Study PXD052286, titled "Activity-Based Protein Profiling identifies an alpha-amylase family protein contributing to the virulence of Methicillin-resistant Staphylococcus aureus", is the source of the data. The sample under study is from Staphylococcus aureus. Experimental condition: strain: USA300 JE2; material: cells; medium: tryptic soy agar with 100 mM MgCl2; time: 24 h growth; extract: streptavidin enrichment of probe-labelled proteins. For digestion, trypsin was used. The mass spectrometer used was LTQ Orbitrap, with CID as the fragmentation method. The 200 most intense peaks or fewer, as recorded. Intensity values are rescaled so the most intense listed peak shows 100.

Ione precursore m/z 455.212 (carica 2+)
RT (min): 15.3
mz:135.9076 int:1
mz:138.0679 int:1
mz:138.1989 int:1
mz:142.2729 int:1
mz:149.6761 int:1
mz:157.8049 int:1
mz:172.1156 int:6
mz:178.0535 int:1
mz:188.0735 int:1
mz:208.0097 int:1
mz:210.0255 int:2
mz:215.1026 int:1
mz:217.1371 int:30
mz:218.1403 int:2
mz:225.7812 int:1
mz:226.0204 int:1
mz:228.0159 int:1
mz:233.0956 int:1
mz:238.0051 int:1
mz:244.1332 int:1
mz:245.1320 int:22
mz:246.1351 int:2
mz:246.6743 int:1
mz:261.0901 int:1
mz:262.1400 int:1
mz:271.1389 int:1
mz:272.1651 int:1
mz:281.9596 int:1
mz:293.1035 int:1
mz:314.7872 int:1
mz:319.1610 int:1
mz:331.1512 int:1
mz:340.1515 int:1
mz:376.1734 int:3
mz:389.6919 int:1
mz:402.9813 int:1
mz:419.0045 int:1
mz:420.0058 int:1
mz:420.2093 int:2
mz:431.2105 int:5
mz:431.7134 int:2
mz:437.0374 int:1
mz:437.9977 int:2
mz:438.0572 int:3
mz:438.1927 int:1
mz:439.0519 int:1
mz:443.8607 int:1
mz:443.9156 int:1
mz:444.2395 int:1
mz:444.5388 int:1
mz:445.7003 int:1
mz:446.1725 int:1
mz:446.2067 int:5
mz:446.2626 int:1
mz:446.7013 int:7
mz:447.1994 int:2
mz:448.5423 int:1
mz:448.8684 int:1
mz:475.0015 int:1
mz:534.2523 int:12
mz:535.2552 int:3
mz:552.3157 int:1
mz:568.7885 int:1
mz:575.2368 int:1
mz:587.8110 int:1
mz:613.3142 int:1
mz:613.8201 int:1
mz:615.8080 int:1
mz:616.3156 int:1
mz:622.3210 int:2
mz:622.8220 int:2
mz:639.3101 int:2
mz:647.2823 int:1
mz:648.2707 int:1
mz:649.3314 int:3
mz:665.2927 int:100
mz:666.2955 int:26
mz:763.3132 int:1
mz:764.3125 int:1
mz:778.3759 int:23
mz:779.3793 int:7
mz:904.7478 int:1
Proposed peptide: MLMNTGDK [99%]
Molecular formula: C36H64N10O13S2
Theoretical neutral mass: 908.4096 Da
Bond coverage: 7 of 7
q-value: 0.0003
Protein: Glycerol kinase (glpK, P63741)
Precursor neutral mass: 908.409 Da
Order not shown by the fragments: none
Assigned peaks:
- 262.1400: y2 +DK
- 319.1610: y3 +G
- 420.2093: y4 +T
- 534.2523: y5 +N
- 665.2927: y6 +M
- 778.3759: y7 +L
- 389.6919: y7 2+
- 245.1320: b2 +ML
- 376.1734: b3 +M
- 763.3132: b7
- 647.2823: y6-H2O
- 648.2707: y6-NH3
- 217.1371: a2
- 446.2067: precursor-H2O 2+
- 446.7013: precursor-NH3 2+
- 218.1403: a2 iso1
- 246.1351: b2 iso1
- 447.1994: precursor-NH3 2+ iso1
- 535.2552: y5 iso1
- 666.2955: y6 iso1
- 764.3125: b7 iso1
- 779.3793: y7 iso1